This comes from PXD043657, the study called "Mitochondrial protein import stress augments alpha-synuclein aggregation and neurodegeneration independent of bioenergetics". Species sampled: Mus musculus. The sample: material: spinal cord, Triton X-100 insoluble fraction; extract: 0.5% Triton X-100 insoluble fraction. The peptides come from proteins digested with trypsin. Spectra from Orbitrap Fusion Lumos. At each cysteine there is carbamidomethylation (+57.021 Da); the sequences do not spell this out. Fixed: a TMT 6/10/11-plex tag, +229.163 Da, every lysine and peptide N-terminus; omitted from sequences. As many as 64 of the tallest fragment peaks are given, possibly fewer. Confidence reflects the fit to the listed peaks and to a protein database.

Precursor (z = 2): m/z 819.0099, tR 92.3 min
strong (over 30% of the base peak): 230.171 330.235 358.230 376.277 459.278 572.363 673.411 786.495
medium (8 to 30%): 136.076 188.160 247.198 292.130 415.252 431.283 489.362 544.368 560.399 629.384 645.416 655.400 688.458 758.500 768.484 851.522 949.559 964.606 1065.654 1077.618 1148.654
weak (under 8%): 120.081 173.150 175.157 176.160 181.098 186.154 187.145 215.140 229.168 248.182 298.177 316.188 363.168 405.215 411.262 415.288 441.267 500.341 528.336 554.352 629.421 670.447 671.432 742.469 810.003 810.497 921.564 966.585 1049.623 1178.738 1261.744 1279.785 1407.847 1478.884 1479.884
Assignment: QTLTIYQALK (prob. 99%)
Modified residues: only the fixed ones
Matched intensity: 86%
Backbone bonds with an ion: 9 of 9
Source protein: Plectin (Plec, Q9QXS1)
Position in protein: 3846-3855
Measured neutral mass: 1636.005 Da
Explained peaks:
136.076,immonium Y
187.145,internal TL-CO
215.140,internal TL
230.171,whole tag
292.130,internal YQ
298.177,internal TLT-H2O
316.188,internal TLT
330.235,a1
358.230,b1
363.168,internal YQA
376.277,y1
405.215,internal IYQ
431.283,a2
441.267,b2-H2O
459.278,b2
489.362,y2
544.368,a3
554.352,b3-H2O
560.399,y3
572.363,b3
645.416,a4
655.400,b4-H2O
670.447,y4-H2O
671.432,y4-NH3
673.411,b4
688.458,y4
758.500,a5
768.484,b5-H2O
786.495,b5
810.003,prec-H2O 2+
810.497,prec-NH3 2+
851.522,y5
921.564,a6
949.559,b6
964.606,y6
1049.623,a7
1065.654,y7
1077.618,b7
1148.654,b8
1178.738,y8
1261.744,b9
1279.785,y9